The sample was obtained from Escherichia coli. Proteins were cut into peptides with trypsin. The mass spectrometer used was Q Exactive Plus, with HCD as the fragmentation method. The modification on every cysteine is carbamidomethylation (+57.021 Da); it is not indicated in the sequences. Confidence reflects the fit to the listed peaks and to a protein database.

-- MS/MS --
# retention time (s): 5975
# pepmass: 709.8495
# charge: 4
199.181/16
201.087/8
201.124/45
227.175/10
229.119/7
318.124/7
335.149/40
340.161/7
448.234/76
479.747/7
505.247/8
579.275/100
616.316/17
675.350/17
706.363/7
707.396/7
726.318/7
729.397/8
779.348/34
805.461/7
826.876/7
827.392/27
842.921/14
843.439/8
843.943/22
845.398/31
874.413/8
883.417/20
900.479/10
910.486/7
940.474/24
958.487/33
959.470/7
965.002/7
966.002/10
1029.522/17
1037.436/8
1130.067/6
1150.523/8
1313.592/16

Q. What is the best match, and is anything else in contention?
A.
  DLNDKGTTIILTTHYLEEAEMLCR, 99%

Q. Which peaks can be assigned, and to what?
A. internal-II-CO (199.18), internal-EA (201.09), a2 (201.12), internal-II (227.18), b2 (229.12), y2-NH3 (318.12), y2 (335.15), internal-TTH (340.16), y3 (448.23), b9²⁺ (479.75), y4 (579.28), y6 (779.35), y13²⁺ (826.88), b8-H2O (827.39), b15²⁺ (843.94), b8 (845.40), y14-H2O²⁺ (874.41), y14²⁺ (883.42), b16²⁺ (900.48), b9-H2O (940.47), b9 (958.49), b17²⁺ (965.00), b18²⁺ (1029.52), y8 (1037.44), y9 (1150.52), y10 (1313.59)

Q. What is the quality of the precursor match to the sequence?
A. We calculate m/z 709.8518, so the error is -3.3 ppm.